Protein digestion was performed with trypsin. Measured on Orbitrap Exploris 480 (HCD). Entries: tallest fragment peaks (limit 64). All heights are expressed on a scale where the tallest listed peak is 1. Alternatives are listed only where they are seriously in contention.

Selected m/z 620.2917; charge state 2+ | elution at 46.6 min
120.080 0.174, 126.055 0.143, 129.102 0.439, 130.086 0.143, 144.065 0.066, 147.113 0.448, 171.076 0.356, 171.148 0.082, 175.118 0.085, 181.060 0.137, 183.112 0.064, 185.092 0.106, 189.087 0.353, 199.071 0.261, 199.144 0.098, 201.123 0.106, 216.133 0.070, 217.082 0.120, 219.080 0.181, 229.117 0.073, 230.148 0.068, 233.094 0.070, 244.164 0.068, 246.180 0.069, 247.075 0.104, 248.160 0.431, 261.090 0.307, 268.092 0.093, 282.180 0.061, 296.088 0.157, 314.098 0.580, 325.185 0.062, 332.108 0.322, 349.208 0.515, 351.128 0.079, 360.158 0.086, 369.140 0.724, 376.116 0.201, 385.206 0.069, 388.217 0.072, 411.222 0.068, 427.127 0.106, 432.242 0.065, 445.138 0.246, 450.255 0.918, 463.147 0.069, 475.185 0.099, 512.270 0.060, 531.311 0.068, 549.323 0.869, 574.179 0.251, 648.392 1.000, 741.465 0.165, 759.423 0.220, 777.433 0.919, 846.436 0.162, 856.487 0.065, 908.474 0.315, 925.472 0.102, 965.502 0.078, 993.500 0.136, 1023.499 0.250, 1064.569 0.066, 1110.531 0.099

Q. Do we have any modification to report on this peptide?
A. No, nothing to report.

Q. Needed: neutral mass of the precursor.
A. Taking the proton mass 1.00728 off the m/z and then multiplying by 2 gives 1238.569 Da.

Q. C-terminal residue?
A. Lysine (K).

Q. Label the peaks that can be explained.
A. 129.102 y1-H2O | 130.086 y1-NH3 | 147.113 y1 | 171.148 internal VV-CO | 183.112 internal VT-H2O | 189.087 a2 | 199.071 b2-H2O | 199.144 internal VV | 201.123 internal VT | 217.082 b2 | 219.080 internal DM-CO | 229.117 internal EV | 230.148 y2-H2O | 233.094 internal ME-CO | 247.075 internal DM | 248.160 y2 | 261.090 internal ME | 314.098 b3-H2O | 332.108 b3 | 349.208 y3 | 360.158 internal MEV | 376.116 internal DME | 432.242 y4-H2O | 445.138 b4-H2O | 450.255 y4 | 463.147 b4 | 475.185 internal DMEV | 531.311 y5-H2O | 549.323 y5 | 574.179 b5-H2O | 648.392 y6 | 759.423 y7-H2O | 777.433 y7 | 908.474 y8 | 1023.499 y9 | 1110.531 y10

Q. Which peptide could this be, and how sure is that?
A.
1. ESDMEVVTTTK - 99%

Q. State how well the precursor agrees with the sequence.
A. The mass error is -1.0 ppm, as the calculated m/z is 620.2923.

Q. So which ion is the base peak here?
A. What appears at m/z 648.392 is y6, namely the last 6 residues (VVTTTK), charge 1+.

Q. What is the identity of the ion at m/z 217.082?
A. m/z 217.082 is assigned as b2, that is, the first 2 residues (ES), charge 1+.